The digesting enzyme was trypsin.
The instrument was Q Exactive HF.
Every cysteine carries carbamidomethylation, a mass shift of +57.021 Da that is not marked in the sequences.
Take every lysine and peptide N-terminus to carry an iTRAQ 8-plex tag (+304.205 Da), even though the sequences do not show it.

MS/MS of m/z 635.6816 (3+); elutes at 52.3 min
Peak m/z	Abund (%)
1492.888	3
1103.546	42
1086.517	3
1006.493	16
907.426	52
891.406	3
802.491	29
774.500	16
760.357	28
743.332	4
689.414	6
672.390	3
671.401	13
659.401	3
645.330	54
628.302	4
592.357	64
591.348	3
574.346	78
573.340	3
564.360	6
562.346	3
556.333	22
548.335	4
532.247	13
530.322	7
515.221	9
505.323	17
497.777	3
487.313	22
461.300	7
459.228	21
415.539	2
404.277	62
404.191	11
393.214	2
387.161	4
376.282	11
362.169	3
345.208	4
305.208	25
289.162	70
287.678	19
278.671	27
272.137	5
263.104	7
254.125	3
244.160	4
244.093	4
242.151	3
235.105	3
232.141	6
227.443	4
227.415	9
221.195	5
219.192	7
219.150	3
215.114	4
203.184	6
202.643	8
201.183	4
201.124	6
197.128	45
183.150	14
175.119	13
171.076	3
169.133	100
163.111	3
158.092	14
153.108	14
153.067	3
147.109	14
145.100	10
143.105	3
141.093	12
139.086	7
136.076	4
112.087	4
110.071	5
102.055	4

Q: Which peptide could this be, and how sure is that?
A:
  VTSPIPVFDLQDGGR (confidence 99%)

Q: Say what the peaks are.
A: {"175.119": "y1+", "232.141": "y2+", "289.162": "y3+", "404.191": "y4+", "532.247": "y5+", "645.330": "y6+", "760.357": "y7+", "907.426": "y8+", "1006.493": "y9+", "1103.546": "y10+", "404.277": "b1+", "505.323": "b2+", "592.357": "b3+", "689.414": "b4+", "802.491": "b5+", "158.092": "y1-NH3+", "215.114": "y2-NH3+", "272.137": "y3-NH3+", "387.161": "y4-NH3+", "515.221": "y5-NH3+", "628.302": "y6-NH3+", "743.332": "y7-NH3+", "1086.517": "y10-NH3+", "487.313": "b2-H2O+", "574.346": "b3-H2O+", "671.401": "b4-H2O+", "376.282": "a1+", "564.360": "a3+", "774.500": "a5+", "169.133": "internal PV-CO", "197.128": "internal PV", "235.105": "internal FD-CO", "242.151": "internal LQ", "244.093": "internal QD", "263.104": "internal FD", "362.169": "internal VFD", "112.087": "Imm-R-NH3"}

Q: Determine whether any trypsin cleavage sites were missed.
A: None.